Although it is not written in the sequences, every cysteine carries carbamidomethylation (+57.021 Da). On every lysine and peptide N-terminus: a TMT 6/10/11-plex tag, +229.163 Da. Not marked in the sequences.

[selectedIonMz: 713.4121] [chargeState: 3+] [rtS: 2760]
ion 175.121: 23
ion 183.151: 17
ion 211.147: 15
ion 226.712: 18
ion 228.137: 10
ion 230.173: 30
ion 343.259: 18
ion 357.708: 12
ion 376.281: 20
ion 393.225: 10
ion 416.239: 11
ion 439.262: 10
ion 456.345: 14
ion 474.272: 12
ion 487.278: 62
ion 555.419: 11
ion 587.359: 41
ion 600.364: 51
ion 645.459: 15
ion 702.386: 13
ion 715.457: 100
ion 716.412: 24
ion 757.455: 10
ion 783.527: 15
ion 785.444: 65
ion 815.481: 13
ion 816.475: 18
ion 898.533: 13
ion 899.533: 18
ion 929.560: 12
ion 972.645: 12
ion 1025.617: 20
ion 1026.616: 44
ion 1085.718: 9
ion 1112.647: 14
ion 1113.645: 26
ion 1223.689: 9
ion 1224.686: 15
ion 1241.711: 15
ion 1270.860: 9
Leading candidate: DAALNAIQSPLLDIGIER, near certain, 99%
Elemental formula: C91[13C]4H161N24[15N]O30 | Theoretical neutral mass: 2137.1946 Da | Mass error: +9.3 ppm | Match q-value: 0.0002 | Precursor neutral mass: 2137.214 Da | Residues the ladder does not order: D1-A2, N5-A6, P10-L11, G15-E17
Interpreted peaks:
175.121: y1
183.151: internal-PL-CO
211.147: internal-PL
228.137: internal-LN
230.173: tag ion
416.239: b2
439.262: internal-PLLD
474.272: y4
487.278: b3
587.359: y5
600.364: b4
702.386: y6
757.455: a6
785.444: b6
815.481: y7
898.533: b7
1025.617: y9
1112.647: y10
1223.689: y11-NH3

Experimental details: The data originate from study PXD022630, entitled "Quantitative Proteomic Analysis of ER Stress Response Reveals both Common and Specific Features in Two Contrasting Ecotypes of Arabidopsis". Sampled organism(s): Arabidopsis thaliana. Conditions of this sample: material: whole seedlings. Proteolysis: trypsin. MS/MS on Q Exactive, fragmentation by HCD.